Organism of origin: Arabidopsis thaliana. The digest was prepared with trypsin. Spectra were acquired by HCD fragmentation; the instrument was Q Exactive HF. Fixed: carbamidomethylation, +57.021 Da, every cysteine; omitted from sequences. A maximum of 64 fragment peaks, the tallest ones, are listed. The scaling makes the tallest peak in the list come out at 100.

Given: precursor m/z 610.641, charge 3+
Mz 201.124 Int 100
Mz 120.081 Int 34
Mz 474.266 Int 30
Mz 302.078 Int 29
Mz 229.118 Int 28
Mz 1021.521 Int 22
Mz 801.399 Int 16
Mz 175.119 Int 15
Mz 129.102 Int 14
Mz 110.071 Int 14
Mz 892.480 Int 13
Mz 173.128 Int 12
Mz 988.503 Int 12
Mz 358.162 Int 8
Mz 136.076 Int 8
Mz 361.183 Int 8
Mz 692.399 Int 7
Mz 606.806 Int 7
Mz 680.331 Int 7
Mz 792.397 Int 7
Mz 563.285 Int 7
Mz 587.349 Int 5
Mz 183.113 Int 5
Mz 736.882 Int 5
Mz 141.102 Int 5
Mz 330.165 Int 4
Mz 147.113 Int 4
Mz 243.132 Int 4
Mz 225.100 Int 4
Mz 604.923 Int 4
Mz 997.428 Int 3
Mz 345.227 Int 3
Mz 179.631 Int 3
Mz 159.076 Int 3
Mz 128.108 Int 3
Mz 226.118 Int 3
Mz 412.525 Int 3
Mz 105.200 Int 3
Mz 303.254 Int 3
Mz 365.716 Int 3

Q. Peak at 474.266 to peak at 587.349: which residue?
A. For a gap of 113.083, the match is leucine or isoleucine (L/I), with residue mass 113.084.

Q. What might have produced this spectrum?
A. DIELFSHGDQTIIGER
Assignment confidence: 0.99

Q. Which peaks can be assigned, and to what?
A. 110.07 (Imm-H); 120.08 (Imm-F); 175.12 (y1); 201.12 (a2); 225.10 (int SH); 229.12 (b2); 243.13 (int IE); 330.17 (a3); 358.16 (b3); 361.18 (y3); 474.27 (y4); 563.29 (y10++); 587.35 (y5); 606.81 (y11++); 680.33 (y12++); 736.88 (y13++); 792.40 (y14-H2O++); 801.40 (y14++); 988.50 (y9)

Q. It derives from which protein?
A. ABC transporter C family member 5 (ABCC5, Q7GB25), residues 728 to 743 (other genes whose proteins hold it: 2).

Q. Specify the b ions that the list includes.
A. b2 and b3.

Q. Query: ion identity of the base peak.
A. m/z 201.124 is labelled a2, which refers to the first 2 residues (DI), charge 1+, minus CO.